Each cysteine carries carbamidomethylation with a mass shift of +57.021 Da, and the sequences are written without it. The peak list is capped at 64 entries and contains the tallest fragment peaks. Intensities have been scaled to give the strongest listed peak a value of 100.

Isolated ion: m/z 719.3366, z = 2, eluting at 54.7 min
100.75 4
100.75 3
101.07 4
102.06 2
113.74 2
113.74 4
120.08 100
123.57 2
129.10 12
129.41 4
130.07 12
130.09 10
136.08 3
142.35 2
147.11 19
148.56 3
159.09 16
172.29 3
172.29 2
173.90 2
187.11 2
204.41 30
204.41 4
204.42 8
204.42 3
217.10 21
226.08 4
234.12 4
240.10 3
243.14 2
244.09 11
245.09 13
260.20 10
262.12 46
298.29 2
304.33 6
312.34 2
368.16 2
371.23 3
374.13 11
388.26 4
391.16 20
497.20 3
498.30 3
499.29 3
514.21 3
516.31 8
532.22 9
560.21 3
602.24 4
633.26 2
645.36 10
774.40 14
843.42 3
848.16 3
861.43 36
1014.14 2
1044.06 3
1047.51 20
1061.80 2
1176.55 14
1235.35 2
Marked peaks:
m/z 147.11: y(1)
m/z 260.20: y(2)
m/z 388.26: y(3)
m/z 516.31: y(4)
m/z 645.36: y(5)
m/z 774.40: y(6)
m/z 861.43: y(7)
m/z 1047.51: y(8)
m/z 1176.55: y(9)
m/z 262.12: b(2)
m/z 391.16: b(3)
m/z 129.10: y(1)-H2O
m/z 130.09: y(1)-NH3
m/z 371.23: y(3)-NH3
m/z 498.30: y(4)-H2O
m/z 499.29: y(4)-NH3
m/z 843.42: y(7)-H2O
m/z 245.09: b(2)-NH3
m/z 374.13: b(3)-NH3
m/z 560.21: b(4)-NH3
m/z 234.12: a(2)
m/z 226.08: int(NE-H2O)
m/z 244.09: int(NE)
m/z 101.07: imm. Q
m/z 102.06: imm. E
m/z 120.08: imm. F
m/z 159.09: imm. W
Peptide: FNEWSEEQQIK
P(correct): 99%
Other candidates: n/a
Molecular formula: C64H92N16O22; Bonds covered: 9 of 10; Observed mass: 1436.659 Da

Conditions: Proteolysis: trypsin. Spectra were acquired on Q Exactive.